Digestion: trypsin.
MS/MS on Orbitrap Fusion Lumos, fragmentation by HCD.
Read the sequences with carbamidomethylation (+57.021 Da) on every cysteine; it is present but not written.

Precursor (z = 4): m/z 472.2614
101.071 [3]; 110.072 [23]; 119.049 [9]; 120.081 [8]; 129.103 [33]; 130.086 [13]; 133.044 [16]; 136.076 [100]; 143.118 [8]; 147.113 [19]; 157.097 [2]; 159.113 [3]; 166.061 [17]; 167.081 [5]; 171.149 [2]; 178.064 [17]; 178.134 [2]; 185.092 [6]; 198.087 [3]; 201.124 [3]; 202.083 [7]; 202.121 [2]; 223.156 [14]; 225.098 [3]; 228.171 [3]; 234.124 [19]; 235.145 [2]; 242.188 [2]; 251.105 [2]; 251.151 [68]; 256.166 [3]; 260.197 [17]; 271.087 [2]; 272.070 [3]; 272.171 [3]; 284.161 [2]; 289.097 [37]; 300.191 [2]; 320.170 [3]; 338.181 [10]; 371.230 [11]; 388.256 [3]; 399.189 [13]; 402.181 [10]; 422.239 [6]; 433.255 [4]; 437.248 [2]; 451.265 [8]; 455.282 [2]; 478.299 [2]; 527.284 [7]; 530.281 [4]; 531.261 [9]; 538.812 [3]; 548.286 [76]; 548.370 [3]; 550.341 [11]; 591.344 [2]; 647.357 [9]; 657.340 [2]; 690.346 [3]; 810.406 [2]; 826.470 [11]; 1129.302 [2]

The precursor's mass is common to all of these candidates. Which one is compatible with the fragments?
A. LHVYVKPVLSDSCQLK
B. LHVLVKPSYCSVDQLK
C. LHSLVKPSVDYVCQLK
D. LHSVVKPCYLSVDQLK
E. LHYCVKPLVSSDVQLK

The answer is C. The b and y ions that match come to 5 for A, 4 for B, 10 for C, 6 for D and 4 for E.

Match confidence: 0.99
Annotation: imm Q = 101.071; imm H = 110.072; y1-H2O = 129.103; y1-NH3 = 130.086; imm C(cam) = 133.044; imm Y = 136.076; y1 = 147.113; internal-PS-CO = 157.097; internal-PS-H2O = 167.081; internal-PS = 185.092; internal-SL = 201.124; a2 = 223.156; internal-HS = 225.098; internal-VK = 228.171; y2-H2O = 242.188; b2 = 251.151; y2 = 260.197; internal-PSV = 284.161; internal-CQ = 289.097; internal-SLV = 300.191; b3-H2O = 320.170; b3 = 338.181; y3-NH3 = 371.230; y3 = 388.256; internal-PSVD = 399.189; internal-CQL = 402.181; b4-H2O = 433.255; internal-HSLV = 437.248; b4 = 451.265; y4-NH3 = 531.261; b10^2+ = 538.812; y4 = 548.286; b5 = 550.341; y5 = 647.357